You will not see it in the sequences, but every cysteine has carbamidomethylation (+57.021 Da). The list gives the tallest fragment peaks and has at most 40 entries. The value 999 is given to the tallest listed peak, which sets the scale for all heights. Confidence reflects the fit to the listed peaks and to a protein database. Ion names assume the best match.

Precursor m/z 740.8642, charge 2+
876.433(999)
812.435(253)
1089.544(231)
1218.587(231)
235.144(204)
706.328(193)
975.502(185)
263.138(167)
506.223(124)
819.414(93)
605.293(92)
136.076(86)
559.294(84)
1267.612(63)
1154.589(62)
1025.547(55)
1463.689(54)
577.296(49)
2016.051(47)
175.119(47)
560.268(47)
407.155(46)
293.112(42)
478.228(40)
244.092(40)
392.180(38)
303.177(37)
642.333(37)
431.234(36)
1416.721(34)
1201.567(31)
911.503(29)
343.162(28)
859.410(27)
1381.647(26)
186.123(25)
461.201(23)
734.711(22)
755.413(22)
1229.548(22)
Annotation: y1 175.119; y2 303.177; y3 431.234; y4 559.294; y5 706.328; y6 819.414; y7 876.433; y8 975.502; y9 1089.544; y10 1218.587; y11 1381.647; b2 263.138; b3 392.180; b4 506.223; b5 605.293; y5-64 642.333; y6-64 755.413; y7-64 812.435; y7-17 859.410; y8-64 911.503; y9-64 1025.547; y10-64 1154.589; y10-17 1201.567; a2 235.144; a4 478.228; a5 577.296; internal EN 244.092; internal YE 293.112; internal ENV 343.162; internal YEN 407.155; imm(Y) 136.076
Ranking:
* VYENVGLM(+15.99)QQQR 0.99
Modified residues: oxidation on M8
Molecular formula: C62H101N19O21S
Calculated mass: 1479.7140 Da
Matched intensity: 92%
Backbone bonds with an ion: 11 of 11
Neutral mass: 1479.714 Da
Order not fixed by the main ion series: none

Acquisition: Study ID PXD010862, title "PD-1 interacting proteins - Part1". The sample was taken from Mus musculus. Sample conditions: material: CD4+ effector T cells; extract: Strep-Tactin affinity purification of PD-1 complexes. Proteolytic enzyme: trypsin. The data come from Orbitrap Fusion Lumos. Peaks come from MaxQuant's processed lists, in which most multiply charged fragments are given as 1+.